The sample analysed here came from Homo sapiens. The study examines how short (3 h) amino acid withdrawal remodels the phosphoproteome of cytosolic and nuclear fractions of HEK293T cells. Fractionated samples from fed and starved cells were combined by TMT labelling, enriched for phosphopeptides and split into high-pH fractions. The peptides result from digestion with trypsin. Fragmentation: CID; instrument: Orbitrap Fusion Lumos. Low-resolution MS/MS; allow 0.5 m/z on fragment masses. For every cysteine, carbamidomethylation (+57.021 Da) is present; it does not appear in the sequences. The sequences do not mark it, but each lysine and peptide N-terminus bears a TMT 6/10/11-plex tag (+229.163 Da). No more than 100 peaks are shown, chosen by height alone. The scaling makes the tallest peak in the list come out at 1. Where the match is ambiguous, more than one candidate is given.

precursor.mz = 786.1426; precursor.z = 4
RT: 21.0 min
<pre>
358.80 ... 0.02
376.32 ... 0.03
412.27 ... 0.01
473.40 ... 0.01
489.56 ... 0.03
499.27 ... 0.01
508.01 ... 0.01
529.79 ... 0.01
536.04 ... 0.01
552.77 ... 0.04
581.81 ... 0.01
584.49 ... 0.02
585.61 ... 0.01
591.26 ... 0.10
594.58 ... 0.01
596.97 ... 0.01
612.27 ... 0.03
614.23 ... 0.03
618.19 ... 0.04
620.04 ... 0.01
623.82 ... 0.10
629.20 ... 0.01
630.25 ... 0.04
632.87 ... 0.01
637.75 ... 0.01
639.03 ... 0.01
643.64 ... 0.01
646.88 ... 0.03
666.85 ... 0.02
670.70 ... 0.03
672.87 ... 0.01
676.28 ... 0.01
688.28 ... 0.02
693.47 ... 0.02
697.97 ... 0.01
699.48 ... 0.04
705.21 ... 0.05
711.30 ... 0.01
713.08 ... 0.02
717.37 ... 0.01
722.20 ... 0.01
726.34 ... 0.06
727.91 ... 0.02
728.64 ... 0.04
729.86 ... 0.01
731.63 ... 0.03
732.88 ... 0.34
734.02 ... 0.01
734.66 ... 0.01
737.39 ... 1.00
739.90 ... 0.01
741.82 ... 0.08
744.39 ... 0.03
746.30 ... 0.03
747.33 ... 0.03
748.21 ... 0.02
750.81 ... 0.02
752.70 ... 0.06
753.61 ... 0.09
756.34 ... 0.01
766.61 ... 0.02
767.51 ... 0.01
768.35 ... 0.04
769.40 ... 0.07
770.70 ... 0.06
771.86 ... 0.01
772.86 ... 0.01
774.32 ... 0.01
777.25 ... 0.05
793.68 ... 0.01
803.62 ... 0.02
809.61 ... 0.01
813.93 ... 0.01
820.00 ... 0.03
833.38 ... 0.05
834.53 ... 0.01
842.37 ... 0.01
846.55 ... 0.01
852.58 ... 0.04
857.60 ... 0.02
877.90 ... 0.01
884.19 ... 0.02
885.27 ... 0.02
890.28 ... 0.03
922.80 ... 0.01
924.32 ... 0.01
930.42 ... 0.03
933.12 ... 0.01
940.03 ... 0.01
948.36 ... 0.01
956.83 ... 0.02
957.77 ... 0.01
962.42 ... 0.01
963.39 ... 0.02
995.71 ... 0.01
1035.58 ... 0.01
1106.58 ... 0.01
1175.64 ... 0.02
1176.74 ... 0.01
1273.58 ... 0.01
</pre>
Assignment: EKPNSGGTKS(+79.97)DS(+79.97)ASDSQEIK (unlikely); or EKPNSGGTKS(+79.97)DSAS(+79.97)DSQEIK (unlikely); or EKPNS(+79.97)GGTKSDS(+79.97)ASDSQEIK (unlikely); or EKPNS(+79.97)GGTKSDSAS(+79.97)DSQEIK (unlikely)
Localization is not certain.
Measured neutral mass: 3140.541 Da
Matched peaks under the best match:
376.32  y1
591.26  b11-H3PO4^3+
618.19  y3
623.82  b11^3+
732.88  y16-H2O^3+
746.30  y4
833.38  y5
834.53  y5 13C
930.42  y6-H2O